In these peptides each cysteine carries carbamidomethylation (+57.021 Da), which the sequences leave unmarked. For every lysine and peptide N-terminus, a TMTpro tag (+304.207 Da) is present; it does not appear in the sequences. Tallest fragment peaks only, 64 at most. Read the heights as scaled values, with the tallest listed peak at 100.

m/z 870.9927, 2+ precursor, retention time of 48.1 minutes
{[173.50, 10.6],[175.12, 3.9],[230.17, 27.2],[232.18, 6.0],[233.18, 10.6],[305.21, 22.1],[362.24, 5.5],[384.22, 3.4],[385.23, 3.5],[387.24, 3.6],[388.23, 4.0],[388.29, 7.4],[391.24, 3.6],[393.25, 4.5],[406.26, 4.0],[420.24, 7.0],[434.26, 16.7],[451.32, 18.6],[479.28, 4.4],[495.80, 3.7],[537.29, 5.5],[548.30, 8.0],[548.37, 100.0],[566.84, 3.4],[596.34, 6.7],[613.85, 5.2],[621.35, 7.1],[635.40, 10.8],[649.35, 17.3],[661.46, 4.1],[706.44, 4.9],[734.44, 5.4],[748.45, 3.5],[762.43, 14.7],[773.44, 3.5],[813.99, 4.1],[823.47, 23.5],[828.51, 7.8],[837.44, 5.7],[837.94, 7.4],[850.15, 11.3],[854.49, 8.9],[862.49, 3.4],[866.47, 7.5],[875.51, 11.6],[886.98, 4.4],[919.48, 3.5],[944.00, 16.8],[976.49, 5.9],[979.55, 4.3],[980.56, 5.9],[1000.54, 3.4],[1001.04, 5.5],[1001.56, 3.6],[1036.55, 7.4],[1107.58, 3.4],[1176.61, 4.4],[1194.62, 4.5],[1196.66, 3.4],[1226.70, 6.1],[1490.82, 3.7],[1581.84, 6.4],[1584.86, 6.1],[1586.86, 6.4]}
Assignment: ENTILCASPK
Conf.: 99%
Lower-ranked matches: none in contention
Modifications: only the fixed ones
Theoretical neutral mass: 1739.9737 Da
Error: -1.6 ppm
Matched intensity: 45%
Bond coverage: 9 of 9
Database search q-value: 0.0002
From protein: Leucine-rich repeat transmembrane neuronal protein 3 (Lrrtm3, D3ZAL8)
Measured neutral mass: 1739.971 Da
Order taken from the database: none
What each peak is:
{[173.50, 10.6] (none),[175.12, 3.9] (none),[230.17, 27.2] (none),[232.18, 6.0] (none),[233.18, 10.6] (none),[305.21, 22.1] (cleaved tag),[362.24, 5.5] (none),[384.22, 3.4] (none),[385.23, 3.5] (none),[387.24, 3.6] (none),[388.23, 4.0] (none),[388.29, 7.4] (none),[391.24, 3.6] (none),[393.25, 4.5] (none),[406.26, 4.0] (a1),[420.24, 7.0] (none),[434.26, 16.7] (b1),[451.32, 18.6] (y1),[479.28, 4.4] (none),[495.80, 3.7] (none),[537.29, 5.5] (none),[548.30, 8.0] (b2),[548.37, 100.0] (y2),[566.84, 3.4] (none),[596.34, 6.7] (none),[613.85, 5.2] (none),[621.35, 7.1] (a3),[635.40, 10.8] (y3),[649.35, 17.3] (b3),[661.46, 4.1] (none),[706.44, 4.9] (y4),[734.44, 5.4] (a4),[748.45, 3.5] (none),[762.43, 14.7] (b4),[773.44, 3.5] (none),[813.99, 4.1] (none),[823.47, 23.5] (none),[828.51, 7.8] (none),[837.44, 5.7] (none),[837.94, 7.4] (none),[850.15, 11.3] (none),[854.49, 8.9] (none),[862.49, 3.4] (none),[866.47, 7.5] (y5),[875.51, 11.6] (b5),[886.98, 4.4] (none),[919.48, 3.5] (none),[944.00, 16.8] (none),[976.49, 5.9] (none),[979.55, 4.3] (y6),[980.56, 5.9] (none),[1000.54, 3.4] (none),[1001.04, 5.5] (none),[1001.56, 3.6] (none),[1036.55, 7.4] (none),[1107.58, 3.4] (none),[1176.61, 4.4] (none),[1194.62, 4.5] (none),[1196.66, 3.4] (none),[1226.70, 6.1] (none),[1490.82, 3.7] (none),[1581.84, 6.4] (none),[1584.86, 6.1] (none),[1586.86, 6.4] (none)}

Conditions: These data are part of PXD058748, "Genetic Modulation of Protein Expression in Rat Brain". Species of origin: Rattus norvegicus. Sample conditions: material: whole brain. Proteolysis: trypsin. Precursors were fragmented using HCD; instrument: Orbitrap Fusion.